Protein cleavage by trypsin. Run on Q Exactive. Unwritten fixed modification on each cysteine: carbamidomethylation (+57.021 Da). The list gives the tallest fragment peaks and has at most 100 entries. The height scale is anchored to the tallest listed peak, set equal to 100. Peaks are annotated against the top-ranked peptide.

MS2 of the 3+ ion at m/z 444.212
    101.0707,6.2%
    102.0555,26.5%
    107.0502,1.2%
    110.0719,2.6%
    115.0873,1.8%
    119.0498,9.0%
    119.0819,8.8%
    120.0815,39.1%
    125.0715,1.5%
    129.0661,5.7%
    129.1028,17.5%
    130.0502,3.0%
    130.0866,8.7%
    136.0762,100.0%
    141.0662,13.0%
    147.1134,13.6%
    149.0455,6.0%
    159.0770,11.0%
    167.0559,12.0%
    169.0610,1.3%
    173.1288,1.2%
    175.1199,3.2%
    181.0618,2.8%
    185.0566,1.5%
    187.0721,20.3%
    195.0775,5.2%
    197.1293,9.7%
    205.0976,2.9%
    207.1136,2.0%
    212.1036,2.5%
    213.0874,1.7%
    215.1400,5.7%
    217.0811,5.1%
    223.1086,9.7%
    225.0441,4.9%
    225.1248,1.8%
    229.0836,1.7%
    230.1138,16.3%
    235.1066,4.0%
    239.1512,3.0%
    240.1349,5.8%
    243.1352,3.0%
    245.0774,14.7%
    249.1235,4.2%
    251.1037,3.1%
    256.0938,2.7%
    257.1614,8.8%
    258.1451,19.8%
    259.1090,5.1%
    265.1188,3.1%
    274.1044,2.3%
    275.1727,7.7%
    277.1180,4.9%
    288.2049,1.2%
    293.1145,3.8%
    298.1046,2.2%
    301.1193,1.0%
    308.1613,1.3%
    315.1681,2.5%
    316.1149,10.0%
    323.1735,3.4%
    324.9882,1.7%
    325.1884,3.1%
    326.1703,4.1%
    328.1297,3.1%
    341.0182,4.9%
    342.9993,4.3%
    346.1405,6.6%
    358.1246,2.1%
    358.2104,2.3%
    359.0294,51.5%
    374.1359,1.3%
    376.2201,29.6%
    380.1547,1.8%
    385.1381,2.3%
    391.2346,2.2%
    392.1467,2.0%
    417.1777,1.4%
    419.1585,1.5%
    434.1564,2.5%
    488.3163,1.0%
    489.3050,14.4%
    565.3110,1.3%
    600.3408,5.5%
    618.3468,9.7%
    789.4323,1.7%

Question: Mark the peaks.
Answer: 147.1134: y1 | 275.1727: y2 | 376.2201: y3 | 489.3050: y4 | 618.3468: y5 | 187.0721: b2 | 316.1149: b3 | 129.1028: y1-H2O | 130.0866: y1-NH3 | 257.1614: y2-H2O | 258.1451: y2-NH3 | 358.2104: y3-H2O | 600.3408: y5-H2O | 169.0610: b2-H2O | 298.1046: b3-H2O | 159.0770: a2 | 197.1293: int(IT-H2O) | 207.1136: int(FS-CO) | 212.1036: int(TQ-H2O) | 215.1400: int(IT) | 217.0811: int(DE-CO) | 223.1086: int(SY-CO) | 225.1248: int(EI-H2O) | 230.1138: int(TQ) | 235.1066: int(FS) | 243.1352: int(EI) | 245.0774: int(DE) | 249.1235: int(EF-CO) | 251.1037: int(SY) | 259.1090: int(EF-H2O) | 265.1188: int(YE-CO) | 277.1180: int(EF) | 293.1145: int(YE) | 374.1359: int(DEF-H2O) | 392.1467: int(DEF) | 101.0707: imm Q | 102.0555: imm E | 120.0815: imm F | 136.0762: imm Y

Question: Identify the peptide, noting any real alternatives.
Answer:
1. ADEFSYEITQK | 0.99

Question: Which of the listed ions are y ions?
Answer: y1, y2, y3, y4 and y5.

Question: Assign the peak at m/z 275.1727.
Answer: Identity of m/z 275.1727: y2 - the last 2 residues (QK), charge 1+.